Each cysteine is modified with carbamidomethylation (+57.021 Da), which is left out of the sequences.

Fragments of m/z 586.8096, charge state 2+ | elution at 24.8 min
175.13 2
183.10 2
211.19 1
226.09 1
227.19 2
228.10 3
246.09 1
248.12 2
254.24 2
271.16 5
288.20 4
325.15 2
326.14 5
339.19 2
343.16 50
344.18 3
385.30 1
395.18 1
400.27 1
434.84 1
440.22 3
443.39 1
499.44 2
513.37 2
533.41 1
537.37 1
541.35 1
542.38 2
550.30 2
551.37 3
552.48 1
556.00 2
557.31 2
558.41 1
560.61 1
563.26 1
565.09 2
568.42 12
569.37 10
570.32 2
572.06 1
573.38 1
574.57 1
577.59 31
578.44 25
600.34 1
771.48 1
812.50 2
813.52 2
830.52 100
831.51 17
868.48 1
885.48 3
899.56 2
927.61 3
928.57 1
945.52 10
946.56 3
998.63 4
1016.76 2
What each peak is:
288.20,y2 +IR
830.52,y8
945.52,y9 +N[Deamidated]
228.10,b2 +RA
343.16,b3 +N[Deamidated]
513.37,b5 +GL
885.48,b9
271.16,y2-NH3
813.52,y8-NH3
927.61,y9-H2O
325.15,b3-H2O
326.14,b3-NH3
577.59,prec-H2O++
831.51,y8 isotope
946.56,y9 isotope
Top hit: RAN[Deamidated]GLSGNNIR
Confidence: 0.99
Modifications: deamidation on N3
Elemental formula: C46H81N19O17
Calculated monoisotopic mass: 1171.6058 Da
Matched intensity: 67%
Bonds covered: 4 of 10
Protein: Elastin-binding protein EbpS (ebpS, A6QH29)
Protein positions: 468-478
Organism: Staphylococcus aureus
Precursor neutral mass: 1171.605 Da
Residues whose order the peaks leave open: R1-A2, G4-L5, S6-N9, I10-R11

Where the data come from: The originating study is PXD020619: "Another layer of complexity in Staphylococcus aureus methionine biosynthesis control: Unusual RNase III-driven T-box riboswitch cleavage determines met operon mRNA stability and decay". Source species: Staphylococcus aureus subsp. aureus str. Newman. enzyme=trypsin. MS2 fragmentation method: CID. MS2 resolution: low (0.5 m/z tolerance).